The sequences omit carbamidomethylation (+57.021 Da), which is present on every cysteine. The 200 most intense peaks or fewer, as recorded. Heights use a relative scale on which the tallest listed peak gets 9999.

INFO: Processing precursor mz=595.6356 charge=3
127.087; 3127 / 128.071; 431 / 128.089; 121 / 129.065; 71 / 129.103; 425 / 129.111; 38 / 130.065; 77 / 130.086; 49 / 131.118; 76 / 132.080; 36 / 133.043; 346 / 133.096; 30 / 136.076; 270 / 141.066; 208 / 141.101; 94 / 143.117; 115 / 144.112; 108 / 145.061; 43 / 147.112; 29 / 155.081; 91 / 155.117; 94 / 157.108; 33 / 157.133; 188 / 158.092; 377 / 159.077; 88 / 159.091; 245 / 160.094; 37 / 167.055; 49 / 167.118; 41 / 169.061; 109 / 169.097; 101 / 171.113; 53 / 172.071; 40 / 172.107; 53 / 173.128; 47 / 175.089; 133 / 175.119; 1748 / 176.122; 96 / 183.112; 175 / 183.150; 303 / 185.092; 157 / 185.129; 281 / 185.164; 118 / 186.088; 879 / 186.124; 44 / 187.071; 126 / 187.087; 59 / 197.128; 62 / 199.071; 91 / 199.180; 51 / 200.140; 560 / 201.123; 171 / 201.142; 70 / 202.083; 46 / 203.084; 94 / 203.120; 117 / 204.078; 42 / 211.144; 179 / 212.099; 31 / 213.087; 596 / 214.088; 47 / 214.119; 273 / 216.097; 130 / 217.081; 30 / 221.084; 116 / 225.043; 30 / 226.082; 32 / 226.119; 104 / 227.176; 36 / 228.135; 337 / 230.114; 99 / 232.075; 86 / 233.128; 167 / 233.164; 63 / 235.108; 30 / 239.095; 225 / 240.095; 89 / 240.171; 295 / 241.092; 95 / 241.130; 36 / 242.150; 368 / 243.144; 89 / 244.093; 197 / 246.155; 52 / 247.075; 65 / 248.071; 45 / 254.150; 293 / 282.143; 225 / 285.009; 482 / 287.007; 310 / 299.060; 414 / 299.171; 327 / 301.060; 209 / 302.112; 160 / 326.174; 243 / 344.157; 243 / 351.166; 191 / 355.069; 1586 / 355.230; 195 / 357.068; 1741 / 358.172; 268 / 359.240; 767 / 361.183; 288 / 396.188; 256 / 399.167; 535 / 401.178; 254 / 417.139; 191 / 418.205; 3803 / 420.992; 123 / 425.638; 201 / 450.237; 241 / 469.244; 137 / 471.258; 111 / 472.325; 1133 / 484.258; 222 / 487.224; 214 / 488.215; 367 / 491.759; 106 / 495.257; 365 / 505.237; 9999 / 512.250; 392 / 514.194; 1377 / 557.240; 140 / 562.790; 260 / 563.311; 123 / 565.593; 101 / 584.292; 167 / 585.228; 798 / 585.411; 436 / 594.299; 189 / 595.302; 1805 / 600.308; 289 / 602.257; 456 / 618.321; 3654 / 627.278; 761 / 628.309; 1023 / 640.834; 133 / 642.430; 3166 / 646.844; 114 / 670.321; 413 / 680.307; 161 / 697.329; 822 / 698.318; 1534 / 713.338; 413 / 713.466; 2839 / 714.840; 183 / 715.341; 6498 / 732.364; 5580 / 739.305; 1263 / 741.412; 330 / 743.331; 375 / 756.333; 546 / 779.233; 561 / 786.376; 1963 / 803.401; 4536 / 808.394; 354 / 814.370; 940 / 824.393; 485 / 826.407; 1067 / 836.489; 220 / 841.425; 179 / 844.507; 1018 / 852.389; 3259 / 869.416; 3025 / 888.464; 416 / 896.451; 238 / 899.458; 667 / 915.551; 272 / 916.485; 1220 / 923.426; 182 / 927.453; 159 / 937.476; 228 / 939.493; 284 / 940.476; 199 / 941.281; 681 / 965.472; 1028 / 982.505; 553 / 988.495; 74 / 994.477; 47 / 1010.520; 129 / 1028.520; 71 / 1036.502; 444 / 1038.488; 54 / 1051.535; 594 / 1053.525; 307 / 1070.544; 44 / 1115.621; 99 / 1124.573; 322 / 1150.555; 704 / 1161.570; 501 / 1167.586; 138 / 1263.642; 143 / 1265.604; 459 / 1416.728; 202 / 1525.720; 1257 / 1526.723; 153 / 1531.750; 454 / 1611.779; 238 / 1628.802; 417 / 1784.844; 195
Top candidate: LPDWDAK[Carbamyl]IANLSGGER
Probability correct: 90%
Modified residues: carbamylation on K7
Matched intensity: 59%
Bonds covered: 13 of 15
From protein: Energy-dependent translational throttle protein EttA (ettA, A0AB37VCY0)
Organism: Enterobacter cloacae
Residues the ladder does not order: L1-P2, G14-E15
What each peak is:
mz,ion
129.11,Imm-R
145.06,int SG
157.11,y1-H2O
157.13,int IA-CO
158.09,y1-NH3
159.08,int DA-CO
159.09,Imm-W
160.09,Imm-W iso1
173.13,int LS-CO
175.12,y1
176.12,y1 iso1
183.11,int LS-H2O
183.15,a2
185.09,int PD-CO
185.13,int IA
186.09,int AN
187.07,int DA
200.14,int NL-CO
201.12,int LS
201.14,int NL-CO iso1
202.08,int SGG
211.14,b2
213.09,int PD
214.09,int PD iso1
226.08,int GGE-H2O
228.14,int NL
243.14,int AK[Carbamyl]
244.09,int GGE
299.17,int IAN
302.11,int DW
326.17,b3
344.16,y3-NH3
358.17,y7-NH3 2+
361.18,y3
399.17,int PDW
401.18,y4-NH3
417.14,int DWD
418.21,y4
450.24,y9-NH3 2+
471.26,int DAK[Carbamyl]I
484.26,a4
487.22,y5-H2O
488.22,y5-NH3
491.76,b8 2+
505.24,y5
512.25,b4
514.19,int PDWD
584.29,b10 2+
585.23,int PDWDA
600.31,y6-H2O
618.32,y6
627.28,b5
640.83,b11 2+
670.32,a6
680.31,b6-H2O
698.32,b6
715.34,y7-NH3
732.36,y7
756.33,int PDWDAK[Carbamyl]
786.38,y8-NH3
803.40,y8
841.43,a7
852.39,b7-NH3
869.42,b7
899.46,y9-NH3
916.49,y9
965.47,b8-NH3
982.51,b8
1036.50,b9-NH3
1150.56,b10-NH3
1167.59,b10
1263.64,b11-NH3

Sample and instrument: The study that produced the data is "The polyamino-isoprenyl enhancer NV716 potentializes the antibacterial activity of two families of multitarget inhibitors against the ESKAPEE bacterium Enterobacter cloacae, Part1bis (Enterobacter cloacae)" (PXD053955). This one is from Enterobacter cloacae. Recorded for this sample: strain: ATCC 23355; material: cell lysate; extract: streptavidin enrichment of click-labelled proteins. Protein cleavage by trypsin. For these measurements the instrument was Q Exactive Plus. Peaks come from MaxQuant's processed lists, in which most multiply charged fragments are given as 1+.